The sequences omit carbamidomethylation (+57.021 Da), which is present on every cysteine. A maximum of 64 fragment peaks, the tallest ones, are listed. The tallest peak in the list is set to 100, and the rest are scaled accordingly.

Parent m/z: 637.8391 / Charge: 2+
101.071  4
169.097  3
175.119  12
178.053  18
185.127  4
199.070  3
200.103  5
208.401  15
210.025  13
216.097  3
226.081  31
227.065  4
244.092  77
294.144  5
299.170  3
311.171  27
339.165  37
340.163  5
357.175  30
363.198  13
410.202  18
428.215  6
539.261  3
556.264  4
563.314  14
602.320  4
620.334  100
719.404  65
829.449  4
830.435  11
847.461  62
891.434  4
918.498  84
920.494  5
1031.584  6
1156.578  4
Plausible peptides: {"ENIAQVGTVTSR": 0.99}
Modifications: none
Formula: C52H91N17O20
Calculated mass: 1273.6626 Da
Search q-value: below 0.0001
Source protein: Chaperonin GroEL (groEL, A0A9R0U687)
Position in protein: 141-152
Taxon: Amycolatopsis mediterranei
Observed mass: 1273.664 Da
Residues the ladder does not order: E1-N2, T8-V9, T10-S11
Peak identities:
* 101.07 = imm Q
* 175.12 = y1+
* 185.13 = int. IA
* 200.10 = int. AQ
* 216.10 = a2+
* 226.08 = b2-H2O+
* 227.07 = b2-NH3+
* 244.09 = b2+
* 299.17 = int. NIA
* 339.17 = b3-H2O+
* 357.18 = b3+
* 363.20 = y3+
* 410.20 = b4-H2O+
* 428.22 = b4+
* 563.31 = y5+
* 602.32 = y6-H2O+
* 620.33 = y6+
* 719.40 = y7+
* 829.45 = y8-H2O+
* 830.44 = y8-NH3+
* 847.46 = y8+
* 918.50 = y9+
* 1031.58 = y10+

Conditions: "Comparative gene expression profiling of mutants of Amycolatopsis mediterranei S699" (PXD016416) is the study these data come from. The sample is from Amycolatopsis mediterranei S699. Experimental condition: material: cells. Digestion was done with trypsin. The mass spectrometer was Q Exactive.